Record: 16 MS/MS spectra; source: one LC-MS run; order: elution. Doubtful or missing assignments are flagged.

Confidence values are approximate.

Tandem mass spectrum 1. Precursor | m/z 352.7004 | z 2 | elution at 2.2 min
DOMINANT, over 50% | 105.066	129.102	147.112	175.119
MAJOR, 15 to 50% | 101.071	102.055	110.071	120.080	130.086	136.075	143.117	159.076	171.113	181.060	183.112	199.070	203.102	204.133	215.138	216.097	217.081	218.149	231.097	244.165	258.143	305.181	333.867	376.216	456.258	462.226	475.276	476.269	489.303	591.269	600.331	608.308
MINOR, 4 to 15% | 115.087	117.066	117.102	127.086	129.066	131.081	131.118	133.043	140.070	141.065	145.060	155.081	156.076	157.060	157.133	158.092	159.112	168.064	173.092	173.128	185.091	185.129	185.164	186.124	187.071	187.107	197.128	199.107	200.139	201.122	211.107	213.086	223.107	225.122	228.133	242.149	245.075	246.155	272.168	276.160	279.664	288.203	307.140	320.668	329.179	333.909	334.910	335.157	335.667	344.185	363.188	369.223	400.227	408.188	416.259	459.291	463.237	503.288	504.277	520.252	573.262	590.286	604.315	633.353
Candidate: no confident match
Observed mass: 703.386 Da

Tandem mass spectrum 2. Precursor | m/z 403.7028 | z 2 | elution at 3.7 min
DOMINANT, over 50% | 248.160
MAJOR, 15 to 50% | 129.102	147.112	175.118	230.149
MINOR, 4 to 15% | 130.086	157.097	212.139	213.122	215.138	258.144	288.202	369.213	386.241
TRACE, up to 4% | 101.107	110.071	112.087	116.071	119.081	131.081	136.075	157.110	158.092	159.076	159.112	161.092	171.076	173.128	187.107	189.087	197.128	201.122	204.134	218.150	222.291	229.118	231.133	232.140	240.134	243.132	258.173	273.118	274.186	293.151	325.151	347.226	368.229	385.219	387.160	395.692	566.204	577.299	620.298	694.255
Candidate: unknown
Observed mass: 805.391 Da

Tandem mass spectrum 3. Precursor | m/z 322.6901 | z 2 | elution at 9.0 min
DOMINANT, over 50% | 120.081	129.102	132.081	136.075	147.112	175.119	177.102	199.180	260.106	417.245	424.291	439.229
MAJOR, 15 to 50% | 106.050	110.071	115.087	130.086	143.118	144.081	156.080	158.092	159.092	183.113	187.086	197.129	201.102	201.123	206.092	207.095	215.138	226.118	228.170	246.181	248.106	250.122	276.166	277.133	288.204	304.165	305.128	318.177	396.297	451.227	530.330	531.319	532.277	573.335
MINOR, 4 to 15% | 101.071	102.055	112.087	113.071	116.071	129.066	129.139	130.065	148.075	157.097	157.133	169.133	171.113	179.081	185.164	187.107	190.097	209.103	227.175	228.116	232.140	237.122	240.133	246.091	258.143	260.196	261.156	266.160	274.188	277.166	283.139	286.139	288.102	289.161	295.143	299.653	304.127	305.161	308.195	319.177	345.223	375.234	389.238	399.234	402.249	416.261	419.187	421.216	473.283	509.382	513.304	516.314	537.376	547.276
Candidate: AGVVNGK, probability 0.70
Observed mass: 643.366 Da
Fragment matches: 147.11 = y_1; 318.18 = y_3; 417.25 = y_4; 516.31 = y_5; 573.34 = y_6; 129.07 = b_2; 129.10 = y_1-H2O; 130.09 = y_1-NH3; 187.11 = y_2-NH3; 399.23 = y_4-H2O; 101.07 = a_2

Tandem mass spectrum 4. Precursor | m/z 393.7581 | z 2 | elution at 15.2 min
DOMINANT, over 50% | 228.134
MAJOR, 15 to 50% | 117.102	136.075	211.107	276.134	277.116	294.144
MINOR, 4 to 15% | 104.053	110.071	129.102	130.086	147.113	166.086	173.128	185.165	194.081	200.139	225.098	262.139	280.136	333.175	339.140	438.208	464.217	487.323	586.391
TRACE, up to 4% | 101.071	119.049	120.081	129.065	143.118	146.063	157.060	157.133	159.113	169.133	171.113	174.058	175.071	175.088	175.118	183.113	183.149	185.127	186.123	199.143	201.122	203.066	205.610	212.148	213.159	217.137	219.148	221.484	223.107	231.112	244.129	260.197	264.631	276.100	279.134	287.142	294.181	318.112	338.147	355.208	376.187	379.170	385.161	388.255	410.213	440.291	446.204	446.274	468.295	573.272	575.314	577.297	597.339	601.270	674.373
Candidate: unidentified
Observed mass: 785.502 Da

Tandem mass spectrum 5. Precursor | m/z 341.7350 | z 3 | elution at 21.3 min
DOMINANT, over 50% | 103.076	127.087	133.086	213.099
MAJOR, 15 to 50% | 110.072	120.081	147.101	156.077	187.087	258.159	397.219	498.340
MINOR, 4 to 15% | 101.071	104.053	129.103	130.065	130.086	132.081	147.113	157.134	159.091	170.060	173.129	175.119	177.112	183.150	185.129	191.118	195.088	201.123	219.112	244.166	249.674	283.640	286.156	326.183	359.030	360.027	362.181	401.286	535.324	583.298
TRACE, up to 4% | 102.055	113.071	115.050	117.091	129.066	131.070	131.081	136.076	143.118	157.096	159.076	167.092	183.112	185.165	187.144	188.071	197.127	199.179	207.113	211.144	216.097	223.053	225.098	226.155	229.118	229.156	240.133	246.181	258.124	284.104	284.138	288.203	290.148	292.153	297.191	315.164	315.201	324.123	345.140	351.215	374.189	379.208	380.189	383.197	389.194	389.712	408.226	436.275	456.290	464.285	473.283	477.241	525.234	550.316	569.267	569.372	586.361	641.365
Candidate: no peptide assigned
Observed mass: 1022.183 Da

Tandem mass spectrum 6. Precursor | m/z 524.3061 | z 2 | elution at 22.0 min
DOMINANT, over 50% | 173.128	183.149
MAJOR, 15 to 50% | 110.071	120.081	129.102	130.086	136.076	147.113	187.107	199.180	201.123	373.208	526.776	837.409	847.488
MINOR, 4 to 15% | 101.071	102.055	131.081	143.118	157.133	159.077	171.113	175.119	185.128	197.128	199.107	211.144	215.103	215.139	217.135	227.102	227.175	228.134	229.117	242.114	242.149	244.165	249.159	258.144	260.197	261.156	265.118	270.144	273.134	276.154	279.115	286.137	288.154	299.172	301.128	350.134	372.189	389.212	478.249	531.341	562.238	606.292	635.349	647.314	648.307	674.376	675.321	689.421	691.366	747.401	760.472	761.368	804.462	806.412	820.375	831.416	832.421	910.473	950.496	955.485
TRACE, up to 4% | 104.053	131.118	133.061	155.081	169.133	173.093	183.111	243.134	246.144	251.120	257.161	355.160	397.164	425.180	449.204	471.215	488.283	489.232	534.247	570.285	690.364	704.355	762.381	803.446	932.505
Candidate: SISASATAVIK, probability 0.85
Explained intensity: 27% | Cleavages seen: 5 of 10 | Observed mass: 1046.598 Da | Stretches of unproven order: S1-I2, S5-V9
Fragment matches: 147.11 = y_1; 260.20 = y_2; 689.42 = y_7; 847.49 = y_9; 201.12 = b_2; 288.15 = b_3; 129.10 = y_1-H2O; 130.09 = y_1-NH3; 183.11 = b_2-H2O; 270.14 = b_3-H2O; 173.13 = a_2
Another precursor seems to contribute: HYNFLPEK (2+), giving 276.15 = y_2; 301.13 = b_2; 373.21 = y_3; 562.24 = b_4; 675.32 = b_5; 747.40 = y_6

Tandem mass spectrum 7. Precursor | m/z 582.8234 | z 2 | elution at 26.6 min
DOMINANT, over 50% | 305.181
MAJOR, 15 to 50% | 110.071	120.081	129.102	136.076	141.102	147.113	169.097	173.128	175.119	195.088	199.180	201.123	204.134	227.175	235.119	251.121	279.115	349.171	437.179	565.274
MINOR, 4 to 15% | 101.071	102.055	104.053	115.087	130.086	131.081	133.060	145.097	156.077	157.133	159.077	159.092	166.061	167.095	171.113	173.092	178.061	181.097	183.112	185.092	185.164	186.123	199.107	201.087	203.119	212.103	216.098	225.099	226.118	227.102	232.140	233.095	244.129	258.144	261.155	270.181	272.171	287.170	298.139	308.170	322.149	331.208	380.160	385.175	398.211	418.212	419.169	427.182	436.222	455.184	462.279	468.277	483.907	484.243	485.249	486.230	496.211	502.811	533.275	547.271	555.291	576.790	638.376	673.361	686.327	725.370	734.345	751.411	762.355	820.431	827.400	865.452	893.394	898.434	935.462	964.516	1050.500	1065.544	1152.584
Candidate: LSVNTQLYAR, probability 0.60
Observed mass: 1163.632 Da
Fragment matches: 175.12 = y_1; 751.41 = y_6; 865.45 = y_7; 964.52 = y_8; 201.12 = b_2; 183.11 = b_2-H2O; 173.13 = a_2; 101.07 = immonium Q; 136.08 = immonium Y

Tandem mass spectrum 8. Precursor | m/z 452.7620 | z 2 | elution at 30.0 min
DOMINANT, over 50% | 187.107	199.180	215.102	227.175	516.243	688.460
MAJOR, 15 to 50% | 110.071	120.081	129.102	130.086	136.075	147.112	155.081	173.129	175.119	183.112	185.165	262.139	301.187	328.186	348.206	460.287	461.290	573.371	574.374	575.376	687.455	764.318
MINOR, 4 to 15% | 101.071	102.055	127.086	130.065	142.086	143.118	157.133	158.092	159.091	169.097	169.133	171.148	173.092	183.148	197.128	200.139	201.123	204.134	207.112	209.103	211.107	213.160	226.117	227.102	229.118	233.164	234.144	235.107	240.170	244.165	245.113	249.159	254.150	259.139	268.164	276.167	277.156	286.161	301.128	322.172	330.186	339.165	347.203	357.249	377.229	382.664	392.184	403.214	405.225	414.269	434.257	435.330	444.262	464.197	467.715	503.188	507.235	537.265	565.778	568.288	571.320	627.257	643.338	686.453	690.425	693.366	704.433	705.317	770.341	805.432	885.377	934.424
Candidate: VDLYLPGK, probability 0.95
Explained intensity: 23% | Cleavages seen: 6 of 7 | Observed mass: 903.509 Da | Stretches of unproven order: V1-D2
Fragment matches: 147.11 = y_1; 204.13 = y_2; 301.19 = y_3; 414.27 = y_4; 215.10 = b_2; 328.19 = b_3; 129.10 = y_1-H2O; 130.09 = y_1-NH3; 187.11 = a_2; 268.16 = internal LPG; 136.08 = immonium Y

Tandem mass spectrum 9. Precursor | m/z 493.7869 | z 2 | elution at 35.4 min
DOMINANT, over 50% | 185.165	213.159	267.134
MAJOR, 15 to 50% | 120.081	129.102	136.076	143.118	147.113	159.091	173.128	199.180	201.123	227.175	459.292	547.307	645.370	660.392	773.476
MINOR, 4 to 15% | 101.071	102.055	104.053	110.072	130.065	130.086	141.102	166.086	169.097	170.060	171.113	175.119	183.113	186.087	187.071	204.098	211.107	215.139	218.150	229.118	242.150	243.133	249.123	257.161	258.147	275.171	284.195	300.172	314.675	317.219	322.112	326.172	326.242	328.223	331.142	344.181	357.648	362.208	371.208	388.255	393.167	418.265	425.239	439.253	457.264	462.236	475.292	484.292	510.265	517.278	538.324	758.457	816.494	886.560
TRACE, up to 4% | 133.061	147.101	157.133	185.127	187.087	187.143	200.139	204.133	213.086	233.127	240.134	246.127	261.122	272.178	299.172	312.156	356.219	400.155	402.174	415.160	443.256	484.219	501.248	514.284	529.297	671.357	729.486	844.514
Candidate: EVLWAIQK, probability 0.95
Explained intensity: 21% | Cleavages seen: 6 of 7 | Observed mass: 985.559 Da | Stretches of unproven order: E1-V2
Fragment matches: 147.11 = y_1; 275.17 = y_2; 388.26 = y_3; 459.29 = y_4; 645.37 = y_5; 758.46 = y_6; 229.12 = b_2; 129.10 = y_1-H2O; 130.09 = y_1-NH3; 257.16 = y_2-H2O; 258.15 = y_2-NH3; 314.68 = y_5-NH3++; 211.11 = b_2-H2O; 510.27 = b_4-H2O; 102.06 = a_1; 201.12 = a_2; 101.07 = immonium Q; 159.09 = immonium W
Another precursor seems to contribute: VLILETVAK (2+), giving 213.16 = b_2; 218.15 = y_2; 317.22 = y_3; 326.24 = b_3; 418.27 = y_4; 547.31 = y_5; 660.39 = y_6; 773.48 = y_7; 886.56 = y_8

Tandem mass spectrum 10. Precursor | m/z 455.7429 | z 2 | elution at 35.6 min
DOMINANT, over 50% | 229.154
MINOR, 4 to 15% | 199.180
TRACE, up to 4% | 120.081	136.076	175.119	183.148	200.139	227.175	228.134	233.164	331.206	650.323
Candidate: LFFGDVGR, probability 0.60
Observed mass: 909.471 Da
Fragment matches: 175.12 = y_1; 331.21 = y_3; 650.32 = y_6; 233.16 = a_2; 120.08 = immonium F

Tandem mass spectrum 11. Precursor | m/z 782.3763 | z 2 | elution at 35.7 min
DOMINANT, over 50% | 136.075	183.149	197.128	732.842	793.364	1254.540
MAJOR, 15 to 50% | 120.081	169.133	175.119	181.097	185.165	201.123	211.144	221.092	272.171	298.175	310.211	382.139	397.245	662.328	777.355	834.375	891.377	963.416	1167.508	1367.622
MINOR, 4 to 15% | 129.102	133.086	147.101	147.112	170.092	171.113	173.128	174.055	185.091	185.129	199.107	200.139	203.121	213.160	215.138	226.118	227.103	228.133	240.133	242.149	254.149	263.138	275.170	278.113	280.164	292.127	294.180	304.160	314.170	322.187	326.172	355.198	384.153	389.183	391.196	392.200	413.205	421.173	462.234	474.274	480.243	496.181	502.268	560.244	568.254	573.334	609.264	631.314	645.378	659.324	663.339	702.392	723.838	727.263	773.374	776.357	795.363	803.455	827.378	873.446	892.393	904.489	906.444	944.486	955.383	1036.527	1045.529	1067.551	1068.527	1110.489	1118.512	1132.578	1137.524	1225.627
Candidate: IGSTC(+57.02)TAEDMIIPR, probability 0.60
Observed mass: 1562.738 Da
Fragment matches: 175.12 = y_1; 272.17 = y_2; 873.45 = y_7; 944.49 = y_8; 1045.53 = y_9; 171.11 = b_2; 240.13 = b_3-H2O; 773.37 = parent-H2O++

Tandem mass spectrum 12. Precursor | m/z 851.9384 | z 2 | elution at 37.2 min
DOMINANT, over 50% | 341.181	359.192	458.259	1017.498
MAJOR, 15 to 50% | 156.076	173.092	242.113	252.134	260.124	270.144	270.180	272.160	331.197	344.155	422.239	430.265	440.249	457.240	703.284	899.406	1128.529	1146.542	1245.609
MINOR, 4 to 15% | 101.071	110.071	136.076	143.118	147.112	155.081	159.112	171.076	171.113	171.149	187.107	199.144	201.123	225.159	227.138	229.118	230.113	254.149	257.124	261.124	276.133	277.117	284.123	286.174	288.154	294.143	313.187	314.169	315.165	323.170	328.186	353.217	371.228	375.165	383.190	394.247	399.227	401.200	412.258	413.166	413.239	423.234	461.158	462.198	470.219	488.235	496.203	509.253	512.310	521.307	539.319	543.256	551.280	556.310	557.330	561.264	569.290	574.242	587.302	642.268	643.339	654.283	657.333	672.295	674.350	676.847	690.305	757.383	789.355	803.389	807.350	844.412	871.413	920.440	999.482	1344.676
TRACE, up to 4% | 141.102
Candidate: not identified
Observed mass: 1701.862 Da

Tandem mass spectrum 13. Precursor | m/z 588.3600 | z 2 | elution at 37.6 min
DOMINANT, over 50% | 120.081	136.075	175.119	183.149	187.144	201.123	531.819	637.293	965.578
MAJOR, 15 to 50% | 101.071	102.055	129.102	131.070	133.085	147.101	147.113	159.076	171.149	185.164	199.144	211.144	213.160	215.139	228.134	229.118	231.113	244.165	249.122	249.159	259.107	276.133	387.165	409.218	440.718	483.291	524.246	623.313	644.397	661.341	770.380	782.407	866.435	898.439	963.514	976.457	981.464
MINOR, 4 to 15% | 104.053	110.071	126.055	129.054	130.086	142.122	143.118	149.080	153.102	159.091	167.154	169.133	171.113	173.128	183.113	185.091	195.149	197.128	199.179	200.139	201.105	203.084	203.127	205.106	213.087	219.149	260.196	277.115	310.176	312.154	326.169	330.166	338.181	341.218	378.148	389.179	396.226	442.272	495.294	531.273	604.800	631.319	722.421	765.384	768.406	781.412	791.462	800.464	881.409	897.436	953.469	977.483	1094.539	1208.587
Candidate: LPPGGLAVLNPK, probability 0.45
Observed mass: 1174.705 Da
Fragment matches: 147.11 = y_1; 244.17 = y_2; 965.58 = y_10; 483.29 = y_10++; 531.82 = y_11++; 211.14 = b_2; 129.10 = y_1-H2O; 130.09 = y_1-NH3; 183.15 = a_2
Another precursor seems to contribute: VETLLNLDTKPYSDR (3+), giving 175.12 = y_1; 229.12 = b_2; 330.17 = b_3; 637.29 = y_5; 765.38 = y_6; 866.44 = y_7; 981.46 = y_8; 1094.54 = y_9; 1208.59 = y_10

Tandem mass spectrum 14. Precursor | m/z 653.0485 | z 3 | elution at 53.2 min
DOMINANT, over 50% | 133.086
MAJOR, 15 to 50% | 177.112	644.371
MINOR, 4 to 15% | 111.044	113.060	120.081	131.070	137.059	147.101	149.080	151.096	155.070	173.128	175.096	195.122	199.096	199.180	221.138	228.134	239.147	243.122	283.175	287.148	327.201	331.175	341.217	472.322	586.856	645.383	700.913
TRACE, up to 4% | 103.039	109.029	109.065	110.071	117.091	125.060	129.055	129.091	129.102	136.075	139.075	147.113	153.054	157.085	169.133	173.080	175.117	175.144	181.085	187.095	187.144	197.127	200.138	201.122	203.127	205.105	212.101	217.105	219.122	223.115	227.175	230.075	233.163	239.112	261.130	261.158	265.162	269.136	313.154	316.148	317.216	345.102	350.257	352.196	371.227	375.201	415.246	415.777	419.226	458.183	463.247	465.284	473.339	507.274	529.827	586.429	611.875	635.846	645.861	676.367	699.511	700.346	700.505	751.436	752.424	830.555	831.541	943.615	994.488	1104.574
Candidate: no reliable match
Observed mass: 1956.124 Da

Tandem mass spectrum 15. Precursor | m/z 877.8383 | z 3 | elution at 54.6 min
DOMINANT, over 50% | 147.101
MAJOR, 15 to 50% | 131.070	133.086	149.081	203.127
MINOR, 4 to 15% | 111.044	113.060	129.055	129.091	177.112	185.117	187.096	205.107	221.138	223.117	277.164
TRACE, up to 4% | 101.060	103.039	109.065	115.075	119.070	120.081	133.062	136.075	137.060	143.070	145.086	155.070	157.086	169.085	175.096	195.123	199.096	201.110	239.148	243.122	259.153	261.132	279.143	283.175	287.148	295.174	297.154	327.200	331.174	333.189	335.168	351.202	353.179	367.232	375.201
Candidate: no confident match
Observed mass: 2630.493 Da

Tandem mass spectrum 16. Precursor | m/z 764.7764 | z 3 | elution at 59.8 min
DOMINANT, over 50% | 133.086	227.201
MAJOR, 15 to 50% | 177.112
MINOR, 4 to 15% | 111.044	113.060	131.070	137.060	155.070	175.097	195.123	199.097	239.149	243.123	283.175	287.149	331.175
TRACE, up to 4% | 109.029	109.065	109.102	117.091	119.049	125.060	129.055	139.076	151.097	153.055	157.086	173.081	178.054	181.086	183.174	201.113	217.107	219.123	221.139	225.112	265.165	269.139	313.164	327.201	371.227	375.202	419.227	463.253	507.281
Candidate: no confident match
Observed mass: 2291.307 Da

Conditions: In terms of species, the sample is from Arabidopsis thaliana. Sample details: material: anthers; time: flower stage 12-15; genotype: QQS overexpression (35S:QQS-GFP); extract: anti-GFP immunoprecipitation. Proteolysis was carried out with trypsin. How were the spectra acquired? On LTQ, using HCD.